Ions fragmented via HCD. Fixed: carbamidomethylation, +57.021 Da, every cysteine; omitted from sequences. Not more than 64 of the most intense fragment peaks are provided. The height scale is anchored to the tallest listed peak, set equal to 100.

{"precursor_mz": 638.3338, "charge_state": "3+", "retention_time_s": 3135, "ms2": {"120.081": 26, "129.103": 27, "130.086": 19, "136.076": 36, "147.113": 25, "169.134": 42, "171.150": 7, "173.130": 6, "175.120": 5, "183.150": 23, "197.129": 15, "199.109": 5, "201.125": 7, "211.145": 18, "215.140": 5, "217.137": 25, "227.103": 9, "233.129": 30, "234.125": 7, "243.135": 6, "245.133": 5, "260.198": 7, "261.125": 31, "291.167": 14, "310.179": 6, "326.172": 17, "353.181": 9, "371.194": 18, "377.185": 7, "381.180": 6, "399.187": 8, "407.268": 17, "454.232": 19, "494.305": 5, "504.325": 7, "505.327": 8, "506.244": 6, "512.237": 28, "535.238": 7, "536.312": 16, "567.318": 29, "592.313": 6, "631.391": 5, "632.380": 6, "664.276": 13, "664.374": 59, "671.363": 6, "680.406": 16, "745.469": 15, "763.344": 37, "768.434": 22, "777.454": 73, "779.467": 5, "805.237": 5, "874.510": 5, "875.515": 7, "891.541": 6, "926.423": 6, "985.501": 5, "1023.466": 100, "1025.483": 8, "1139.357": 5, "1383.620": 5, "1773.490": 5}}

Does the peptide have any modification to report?
No modification to report.

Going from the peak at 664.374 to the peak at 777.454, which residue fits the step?
Peak-to-peak difference 113.080; matches leucine or isoleucine (L/I), residue mass 113.084.

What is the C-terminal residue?
Lysine [K].

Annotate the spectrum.
* 129.103 = y1-H2O
* 130.086 = y1-NH3
* 136.076 = imm(Y)
* 147.113 = y1
* 169.134 = int PV-CO
* 183.150 = a2
* 197.129 = int PV
* 211.145 = b2
* 233.129 = int PY-CO
* 261.125 = int PY
* 291.167 = y3
* 326.172 = int PVE
* 353.181 = int EQL-H2O
* 371.194 = int EQL
* 407.268 = b4
* 454.232 = int PVEQ
* 512.237 = y9++
* 535.238 = y5
* 536.312 = b5
* 567.318 = int PVEQL
* 664.276 = y6
* 664.374 = b6
* 763.344 = y7
* 777.454 = b7
* 926.423 = y8
* 1023.466 = y9

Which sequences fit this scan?
PIPVEQLIPYVEEDGSK (0.99)

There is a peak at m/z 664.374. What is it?
m/z 664.374 is due to b6, that is, the first 6 residues (PIPVEQ), charge 1+.

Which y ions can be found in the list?
y1, y3, y5, y6, y7, y8 and y9.

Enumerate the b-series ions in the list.
b2, b4, b5, b6 and b7.